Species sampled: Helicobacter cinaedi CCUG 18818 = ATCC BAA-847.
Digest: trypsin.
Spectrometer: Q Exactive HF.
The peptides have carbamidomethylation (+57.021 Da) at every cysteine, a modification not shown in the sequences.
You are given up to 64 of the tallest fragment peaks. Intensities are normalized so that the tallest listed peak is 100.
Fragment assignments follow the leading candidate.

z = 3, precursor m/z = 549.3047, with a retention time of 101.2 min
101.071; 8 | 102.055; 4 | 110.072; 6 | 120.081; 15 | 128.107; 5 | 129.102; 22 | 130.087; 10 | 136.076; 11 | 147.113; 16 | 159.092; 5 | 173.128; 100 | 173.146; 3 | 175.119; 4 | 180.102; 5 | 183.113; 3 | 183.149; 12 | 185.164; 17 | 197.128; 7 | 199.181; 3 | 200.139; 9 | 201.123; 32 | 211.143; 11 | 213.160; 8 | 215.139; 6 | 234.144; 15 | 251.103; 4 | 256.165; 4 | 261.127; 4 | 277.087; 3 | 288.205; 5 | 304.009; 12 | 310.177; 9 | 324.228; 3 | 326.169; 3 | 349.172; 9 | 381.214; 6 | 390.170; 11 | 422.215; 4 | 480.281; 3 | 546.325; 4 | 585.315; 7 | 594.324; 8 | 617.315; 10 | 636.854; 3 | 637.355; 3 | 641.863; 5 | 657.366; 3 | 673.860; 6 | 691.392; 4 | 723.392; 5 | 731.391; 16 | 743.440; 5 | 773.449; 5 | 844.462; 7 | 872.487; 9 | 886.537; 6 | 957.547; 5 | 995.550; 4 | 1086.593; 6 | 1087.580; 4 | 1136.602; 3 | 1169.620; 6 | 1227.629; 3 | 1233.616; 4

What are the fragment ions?
147.113 -> y1, 310.177 -> y2, 381.214 -> y3, 480.281 -> y4, 594.324 -> y5, 731.391 -> y6, 844.462 -> y7, 957.547 -> y8, 1086.593 -> y9, 1233.616 -> y10, 617.315 -> y10^2, 673.860 -> y11^2, 723.392 -> y12^2, 201.123 -> b2, 129.102 -> y1-H2O, 130.087 -> y1-NH3, 585.315 -> y10-CH4SO^2, 641.863 -> y11-CH4SO^2, 691.392 -> y12-CH4SO^2, 183.113 -> b2-H2O, 173.128 -> a2, 185.164 -> VI-CO internal, 213.160 -> VI internal, 261.127 -> IM[+15.9949] internal, 277.087 -> M[+15.9949]E internal, 390.170 -> IM[+15.9949]E internal, 422.215 -> HNVA internal, 102.055 -> immonium E, 110.072 -> immonium H, 136.076 -> immonium Y

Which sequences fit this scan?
{"TVVIM[+15.9949]ELIHNVAYK": "firm, 99%"}

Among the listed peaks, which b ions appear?
b2.